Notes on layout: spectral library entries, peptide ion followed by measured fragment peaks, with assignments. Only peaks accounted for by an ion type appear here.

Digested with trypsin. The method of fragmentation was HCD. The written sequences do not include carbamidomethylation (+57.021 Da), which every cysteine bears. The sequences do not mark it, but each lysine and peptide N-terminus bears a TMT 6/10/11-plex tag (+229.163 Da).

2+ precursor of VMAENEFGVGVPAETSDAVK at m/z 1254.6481
120.080 → 4 [imm F]
141.101 → 3 [int(PA-CO)]
169.096 → 6 [int(PA)]
230.169 → 100 [cleaved tag]
244.091 → 3 [int(EN)]
298.138 → 12 [int(PAE)]
301.242 → 34 [a1]
329.236 → 58 [b1]
376.273 → 72 [y1]
399.185 → 5 [int(PAET)]
432.281 → 7 [a2]
460.276 → 56 [b2]
475.341 → 26 [y2]
503.317 → 10 [a3]
531.312 → 36 [b3]
546.377 → 79 [y3]
601.242 → 12 [int(PAETSD)]
632.359 → 13 [a4]
660.354 → 48 [b4]
661.403 → 14 [y4]
746.401 → 8 [a5]
748.434 → 17 [y5]
774.396 → 38 [b5]
849.481 → 21 [y6]
875.442 → 28 [a6]
903.437 → 62 [b6]
960.511 → 4 [y7-H2O]
978.522 → 11 [y7]
989.486 → 6 [y17^2]
1022.510 → 12 [a7]
1033.481 → 3 [b7-NH3]
1049.564 → 5 [y8]
1050.502 → 31 [b7]
1090.501 → 5 [b8-NH3]
1107.525 → 53 [b8]
1128.601 → 10 [y9-H2O]
1146.611 → 87 [y9]
1178.598 → 13 [a9]
1189.570 → 3 [b9-NH3]
1206.593 → 27 [b9]
1245.678 → 5 [y10]
1246.141 → 4 [p-NH3^2]
1263.614 → 49 [b10]
1302.700 → 21 [y11]
1334.686 → 9 [a11]
1345.665 → 3 [b11-NH3]
1362.681 → 20 [b11]
1401.766 → 3 [y12]
1458.787 → 9 [y13]
1605.854 → 4 [y14]
1606.857 → 4 [y14 13C]
Probability correct: 99%

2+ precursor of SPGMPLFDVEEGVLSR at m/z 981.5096
120.080 → 9 [imm F]
175.118 → 17 [y1]
230.169 → 100 [cleaved tag]
245.123 → 5 [y2-NH3]
286.120 → 4 [int(PGM)]
289.206 → 23 [a1]
317.200 → 35 [b1]
358.208 → 4 [y3-NH3]
471.273 → 15 [b3]
473.236 → 13 [int(PLFD)]
531.321 → 16 [y5]
574.318 → 16 [a4]
602.313 → 25 [b4]
660.359 → 9 [y6]
789.404 → 4 [y7]
812.448 → 5 [b6]
888.472 → 27 [y8]
1003.497 → 7 [y9]
1074.541 → 9 [b8]
1150.565 → 6 [y10]
1360.701 → 16 [y12]
1645.811 → 7 [y15]
Probability correct: 99%

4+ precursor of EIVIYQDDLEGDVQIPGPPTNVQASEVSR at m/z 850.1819
136.075 → 46 [imm Y]
155.080 → 17 [int(PG)]
175.118 → 10 [y1]
187.106 → 3 [int(VS)]
201.122 → 5 [int(DL-CO)]
228.133 → 8 [int(VQ)]
229.117 → 3 [int(DL)]
230.169 → 9 [cleaved tag]
243.132 → 6 [int(LE)]
244.091 → 4 [int(QD)]
262.149 → 4 [y2]
272.123 → 4 [int(GDV)]
284.086 → 5 [int(EGD-H2O)]
292.127 → 11 [int(YQ)]
302.096 → 6 [int(EGD)]
359.118 → 8 [int(QDD)]
359.211 → 10 [b1]
361.217 → 5 [y3]
400.180 → 3 [int(GDVQ)]
407.154 → 4 [int(YQD)]
410.200 → 3 [int(PPTN)]
472.294 → 23 [b2]
522.180 → 12 [int(YQDD)]
543.367 → 5 [a3]
571.361 → 64 [b3]
577.290 → 8 [y5]
594.302 → 5 [y11^2]
633.820 → 4 [y12-H2O^2]
642.826 → 49 [y12^2]
648.327 → 15 [y6]
656.450 → 5 [a4]
684.444 → 100 [b4]
719.863 → 14 [y14^2]
776.383 → 23 [y7]
847.506 → 32 [b5]
875.452 → 11 [y8]
975.565 → 10 [b6]
989.494 → 11 [y9]
1090.546 → 7 [y10]
1090.597 → 5 [b7]
1187.593 → 32 [y11]
1205.616 → 30 [b8]
1284.645 → 8 [y12]
1318.700 → 5 [b9]
1341.666 → 12 [y13]
1421.698 → 5 [y14-NH3]
1438.717 → 51 [y14]
1619.786 → 4 [b12]
Probability correct: 99%

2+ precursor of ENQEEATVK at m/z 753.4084
230.169 → 100 [cleaved tag]
243.107 → 5 [int(NQ)]
331.216 → 26 [a1]
359.211 → 33 [b1]
372.149 → 4 [int(NQE)]
376.273 → 63 [y1]
445.258 → 7 [a2]
473.253 → 23 [b2]
475.341 → 19 [y2]
501.190 → 3 [int(NQEE)]
573.316 → 19 [a3]
576.388 → 31 [y3]
601.310 → 24 [b3]
647.424 → 34 [y4]
702.356 → 18 [a4]
730.352 → 45 [b4]
744.403 → 12 [p-H2O^2]
744.896 → 31 [p-NH3^2]
758.456 → 5 [y5-H2O]
776.465 → 27 [y5]
831.397 → 18 [a5]
842.365 → 6 [b5-NH3]
859.393 → 49 [b5]
887.498 → 6 [y6-H2O]
902.434 → 8 [a6]
905.507 → 18 [y6]
913.404 → 3 [b6-NH3]
930.429 → 43 [b6]
1003.483 → 8 [a7]
1013.467 → 15 [b7-H2O]
1014.455 → 5 [b7-NH3]
1016.538 → 3 [y7-NH3]
1031.476 → 36 [b7]
1033.563 → 10 [y7]
1102.549 → 6 [a8]
1112.534 → 12 [b8-H2O]
1130.544 → 16 [b8]
1147.609 → 17 [y8]
Probability correct: 99%

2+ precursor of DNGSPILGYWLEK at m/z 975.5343
136.075 → 12 [imm Y]
159.090 → 21 [imm W]
183.148 → 13 [int(PI-CO)]
211.143 → 8 [int(PI)]
230.168 → 100 [cleaved tag]
324.226 → 3 [int(PIL)]
345.195 → 29 [b1]
376.273 → 51 [y1]
381.247 → 4 [int(PILG)]
407.169 → 4 [int(GYW)]
431.243 → 10 [a2]
459.237 → 18 [b2]
487.304 → 4 [y2-H2O]
488.263 → 8 [a3]
505.315 → 30 [y2]
516.258 → 25 [b3]
520.251 → 4 [int(LGYW)]
544.308 → 4 [int(PILGY)]
575.294 → 45 [a4]
585.279 → 13 [b4-H2O]
603.289 → 61 [b4]
618.398 → 27 [y3]
682.331 → 9 [b5-H2O]
700.341 → 9 [b5]
785.429 → 29 [a6]
795.411 → 3 [b6-H2O]
796.399 → 5 [b6-NH3]
804.475 → 25 [y4]
813.424 → 42 [b6]
898.512 → 7 [a7]
926.506 → 21 [b7]
967.534 → 12 [y5]
983.528 → 27 [b8]
1024.558 → 24 [y6]
1118.596 → 11 [a9]
1137.641 → 14 [y7]
1146.590 → 16 [b9]
1304.672 → 4 [a10]
1305.676 → 4 [a10 13C]
1332.669 → 4 [b10]
1333.670 → 6 [b10 13C]
1347.776 → 9 [y9]
1348.779 → 14 [y9 13C]
Probability correct: 99%